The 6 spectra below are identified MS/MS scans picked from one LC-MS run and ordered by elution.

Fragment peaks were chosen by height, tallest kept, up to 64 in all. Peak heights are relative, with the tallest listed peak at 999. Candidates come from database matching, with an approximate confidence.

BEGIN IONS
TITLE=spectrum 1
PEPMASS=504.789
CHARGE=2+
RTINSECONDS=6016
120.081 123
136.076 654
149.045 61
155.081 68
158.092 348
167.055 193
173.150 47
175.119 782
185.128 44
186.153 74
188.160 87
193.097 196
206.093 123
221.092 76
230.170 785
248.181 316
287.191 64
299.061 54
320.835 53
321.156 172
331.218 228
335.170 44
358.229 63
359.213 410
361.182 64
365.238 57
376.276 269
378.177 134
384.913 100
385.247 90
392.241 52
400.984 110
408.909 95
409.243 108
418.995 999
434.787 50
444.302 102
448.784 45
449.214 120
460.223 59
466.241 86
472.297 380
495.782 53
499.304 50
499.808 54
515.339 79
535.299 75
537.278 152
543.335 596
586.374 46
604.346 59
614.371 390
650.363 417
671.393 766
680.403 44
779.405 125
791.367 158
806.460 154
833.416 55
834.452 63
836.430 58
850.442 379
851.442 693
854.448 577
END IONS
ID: (+229.16)-ELAAGYR
Certainty: confident
Next best: -
PTMs: a TMT 6/10/11-plex tag on the N-terminus
Taxon: Homo sapiens
Measured neutral mass: 1007.563 Da
Annotation:
136.076 immonium Y
158.092 y1-NH3
175.119 y1
185.128 internal-LA
193.097 internal-GY-CO
221.092 internal-GY
230.170 whole tag
321.156 y2-NH3
331.218 a1
359.213 b1
378.177 y3-NH3
444.302 a2
449.214 y4-NH3
466.241 y4
472.297 b2
495.782 precursor-H2O++
515.339 a3
537.278 y5
543.335 b3
586.374 a4
614.371 b4
650.363 y6
671.393 b5
806.460 a6
834.452 b6

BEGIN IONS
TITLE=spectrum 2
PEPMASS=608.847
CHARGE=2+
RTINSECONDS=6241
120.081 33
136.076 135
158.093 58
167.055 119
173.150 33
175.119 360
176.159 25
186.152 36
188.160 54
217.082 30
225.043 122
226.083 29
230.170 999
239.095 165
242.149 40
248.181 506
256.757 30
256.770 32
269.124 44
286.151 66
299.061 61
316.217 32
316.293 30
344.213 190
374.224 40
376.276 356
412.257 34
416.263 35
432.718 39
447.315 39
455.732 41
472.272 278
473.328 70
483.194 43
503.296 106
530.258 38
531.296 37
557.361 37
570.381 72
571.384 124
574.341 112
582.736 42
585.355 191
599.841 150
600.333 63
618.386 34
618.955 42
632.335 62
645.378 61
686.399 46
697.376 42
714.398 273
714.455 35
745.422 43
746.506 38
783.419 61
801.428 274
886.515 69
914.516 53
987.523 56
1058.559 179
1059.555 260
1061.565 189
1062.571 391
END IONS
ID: (+229.16)-NQLESLQR
Certainty: confident
Next best: -
PTMs: a TMT 6/10/11-plex tag on the N-terminus
Taxon: Homo sapiens
Measured neutral mass: 1215.679 Da
Annotation:
158.093 y1-NH3
175.119 y1
230.170 whole tag
286.151 y2-NH3
316.217 a1
344.213 b1
416.263 y3
472.272 b2
503.296 y4
557.361 a3
585.355 b3
599.841 precursor-H2O++
600.333 precursor-NH3++
632.335 y5
686.399 a4
697.376 b4-NH3
714.398 b4
745.422 y6
783.419 b5-H2O
801.428 b5
886.515 a6
914.516 b6

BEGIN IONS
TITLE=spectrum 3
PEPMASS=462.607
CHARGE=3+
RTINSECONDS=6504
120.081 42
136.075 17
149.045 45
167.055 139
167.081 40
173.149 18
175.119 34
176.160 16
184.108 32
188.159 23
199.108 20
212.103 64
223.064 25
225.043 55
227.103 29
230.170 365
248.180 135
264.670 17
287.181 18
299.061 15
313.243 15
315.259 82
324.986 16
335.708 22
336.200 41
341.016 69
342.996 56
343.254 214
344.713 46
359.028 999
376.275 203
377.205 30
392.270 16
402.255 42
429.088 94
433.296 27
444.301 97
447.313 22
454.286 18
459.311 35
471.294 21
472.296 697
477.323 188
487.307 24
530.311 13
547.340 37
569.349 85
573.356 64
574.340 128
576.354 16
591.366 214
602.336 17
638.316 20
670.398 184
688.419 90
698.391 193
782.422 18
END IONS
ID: (+229.16)-LEPEPNTK(+229.16)
Certainty: confident
Next best: -
PTMs: a TMT 6/10/11-plex tag on the N-terminus and a TMT 6/10/11-plex tag on K8
Taxon: Homo sapiens
Measured neutral mass: 1384.799 Da
Annotation:
184.108 internal-PN-CO
199.108 internal-EP-CO
212.103 internal-PN
227.103 internal-EP
230.170 whole tag
287.181 y3-H2O++
315.259 a1
335.708 y4-H2O++
336.200 y4-NH3++
343.254 b1
344.713 y4++
376.275 y1
444.301 a2
454.286 b2-H2O
459.311 y2-H2O
472.296 b2
477.323 y2
569.349 b3
573.356 y3-H2O
574.340 y3-NH3
591.366 y3
670.398 a4
688.419 y4
698.391 b4

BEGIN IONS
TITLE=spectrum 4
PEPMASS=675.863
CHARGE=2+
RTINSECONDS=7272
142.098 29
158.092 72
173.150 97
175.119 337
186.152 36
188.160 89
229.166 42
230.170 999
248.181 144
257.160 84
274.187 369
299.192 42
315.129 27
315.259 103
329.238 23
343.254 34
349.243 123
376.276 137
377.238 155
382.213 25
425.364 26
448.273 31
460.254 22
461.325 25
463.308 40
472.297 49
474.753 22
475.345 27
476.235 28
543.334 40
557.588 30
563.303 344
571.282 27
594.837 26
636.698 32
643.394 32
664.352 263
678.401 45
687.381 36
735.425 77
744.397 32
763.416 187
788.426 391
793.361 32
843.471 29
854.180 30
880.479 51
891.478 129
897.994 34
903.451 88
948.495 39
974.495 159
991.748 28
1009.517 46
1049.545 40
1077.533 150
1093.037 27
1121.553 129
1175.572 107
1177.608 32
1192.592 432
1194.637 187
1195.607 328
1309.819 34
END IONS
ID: (+229.16)-FADTVQGEVR
Certainty: confident
Next best: -
PTMs: a TMT 6/10/11-plex tag on the N-terminus
Taxon: Homo sapiens
Measured neutral mass: 1349.711 Da
Annotation:
158.092 y1-NH3
175.119 y1
230.170 whole tag
257.160 y2-NH3
274.187 y2
315.129 internal-QGE
349.243 a1
377.238 b1
448.273 b2
460.254 y4
563.303 b3
571.282 y5-NH3
664.352 b4
687.381 y6
735.425 a5
763.416 b5
788.426 y7
891.478 b6
903.451 y8
948.495 b7
974.495 y9
1049.545 a8
1077.533 b8

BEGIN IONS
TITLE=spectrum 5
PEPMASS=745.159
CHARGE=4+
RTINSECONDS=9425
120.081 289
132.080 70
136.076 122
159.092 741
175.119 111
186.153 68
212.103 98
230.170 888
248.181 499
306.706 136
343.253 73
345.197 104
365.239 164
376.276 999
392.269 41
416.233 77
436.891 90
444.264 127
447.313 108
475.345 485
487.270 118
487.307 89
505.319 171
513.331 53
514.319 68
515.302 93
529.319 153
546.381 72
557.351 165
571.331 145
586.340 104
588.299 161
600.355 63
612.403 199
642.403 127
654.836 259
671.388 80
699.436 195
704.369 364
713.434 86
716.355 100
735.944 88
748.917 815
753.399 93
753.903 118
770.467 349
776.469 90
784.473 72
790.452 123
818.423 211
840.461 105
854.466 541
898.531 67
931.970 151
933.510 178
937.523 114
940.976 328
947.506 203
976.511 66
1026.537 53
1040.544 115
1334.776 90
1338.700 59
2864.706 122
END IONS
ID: (+229.16)-GEILQIVNREDPNWWQASHVK(+229.16)
Certainty: confident
Next best: -
PTMs: a TMT 6/10/11-plex tag on the N-terminus and a TMT 6/10/11-plex tag on K21
Taxon: Homo sapiens
Measured neutral mass: 2976.607 Da
Annotation:
159.092 immonium W
212.103 internal-PN
230.170 whole tag
306.706 y3++
376.276 y1
416.233 b2
475.345 y2
529.319 b3
612.403 y3
642.403 b4
699.436 y4
748.917 b11++
770.467 b5
854.466 b13++
898.531 y6
947.506 b14++
1040.544 b15++

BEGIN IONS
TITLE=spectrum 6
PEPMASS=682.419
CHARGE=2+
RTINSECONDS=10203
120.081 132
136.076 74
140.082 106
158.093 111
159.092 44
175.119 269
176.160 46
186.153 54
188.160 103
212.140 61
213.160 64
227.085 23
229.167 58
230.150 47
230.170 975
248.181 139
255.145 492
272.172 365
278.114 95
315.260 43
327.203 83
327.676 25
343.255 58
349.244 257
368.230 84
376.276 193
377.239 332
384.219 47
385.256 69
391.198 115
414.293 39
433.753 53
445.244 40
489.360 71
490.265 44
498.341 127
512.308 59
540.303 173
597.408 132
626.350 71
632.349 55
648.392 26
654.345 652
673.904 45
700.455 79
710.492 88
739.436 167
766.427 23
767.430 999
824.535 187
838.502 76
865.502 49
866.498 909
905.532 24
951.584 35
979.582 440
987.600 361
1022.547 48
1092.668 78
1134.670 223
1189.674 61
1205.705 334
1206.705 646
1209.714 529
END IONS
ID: (+229.16)-FYNLVLLPR
Certainty: confident
Next best: -
PTMs: a TMT 6/10/11-plex tag on the N-terminus
Taxon: Homo sapiens
Measured neutral mass: 1362.823 Da
Annotation:
120.081 immonium F
136.076 immonium Y
158.093 y1-NH3
175.119 y1
213.160 internal-LV
230.170 whole tag
255.145 y2-NH3
272.172 y2
278.114 internal-YN
327.203 internal-NLV
349.244 a1
368.230 y3-NH3
377.239 b1
385.256 y3
391.198 internal-YNL
490.265 internal-YNLV
498.341 y4
512.308 a2
540.303 b2
597.408 y5
626.350 a3
654.345 b3
673.904 precursor-NH3++
710.492 y6
739.436 a4
767.430 b4
824.535 y7
838.502 a5
866.498 b5
951.584 a6
979.582 b6
987.600 y8
1092.668 b7

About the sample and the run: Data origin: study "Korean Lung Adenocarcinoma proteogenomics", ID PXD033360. The material is from Homo sapiens. Experimental condition: material: lung tissue; clinical group: never-smoker lung adenocarcinoma without EGFR or ALK alteration; extract: tryptic peptides, high-pH reversed-phase fraction, global proteome; fraction: 8. Digestion: trypsin. Spectra were acquired by HCD fragmentation; the instrument was Q Exactive.